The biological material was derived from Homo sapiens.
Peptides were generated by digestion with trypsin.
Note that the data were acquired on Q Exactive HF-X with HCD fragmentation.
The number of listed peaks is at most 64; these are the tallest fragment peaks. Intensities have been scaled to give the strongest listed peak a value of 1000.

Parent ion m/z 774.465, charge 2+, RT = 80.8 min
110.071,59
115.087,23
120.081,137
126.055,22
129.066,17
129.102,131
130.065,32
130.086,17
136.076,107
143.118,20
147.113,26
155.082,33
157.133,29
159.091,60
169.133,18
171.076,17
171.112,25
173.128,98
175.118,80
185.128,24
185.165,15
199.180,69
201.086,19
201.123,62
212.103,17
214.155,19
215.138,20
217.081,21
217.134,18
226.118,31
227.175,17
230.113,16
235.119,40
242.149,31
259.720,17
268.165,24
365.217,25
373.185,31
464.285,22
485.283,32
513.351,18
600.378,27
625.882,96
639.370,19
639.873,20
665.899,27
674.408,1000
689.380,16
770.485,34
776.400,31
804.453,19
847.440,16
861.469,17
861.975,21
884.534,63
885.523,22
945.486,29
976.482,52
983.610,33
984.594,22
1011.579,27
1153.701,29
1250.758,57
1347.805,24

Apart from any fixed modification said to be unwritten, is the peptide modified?
No reportable modification.

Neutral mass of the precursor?
A neutral mass of 1546.915 Da follows from (m/z − 1.00728) × 2.

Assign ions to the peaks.
175.118 (y1+), 600.378 (y5+), 770.485 (y7+), 884.534 (y8+), 983.610 (y9+), 1153.701 (y11+), 1250.758 (y12+), 625.882 (y12++), 1347.805 (y13+), 674.408 (y13++), 201.123 (b2+), 665.899 (y13-NH3++), 173.128 (a2+), 143.118 (int GL-CO), 155.082 (int PG), 157.133 (int LA-CO), 171.112 (int GL), 185.128 (int LA), 214.155 (int LQ-CO), 242.149 (int LQ), 268.165 (int PGL), 365.217 (int IPPG), 464.285 (int PPGLV)

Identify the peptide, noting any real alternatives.
SIPPGLVNGLALQLR
Match confidence: 99%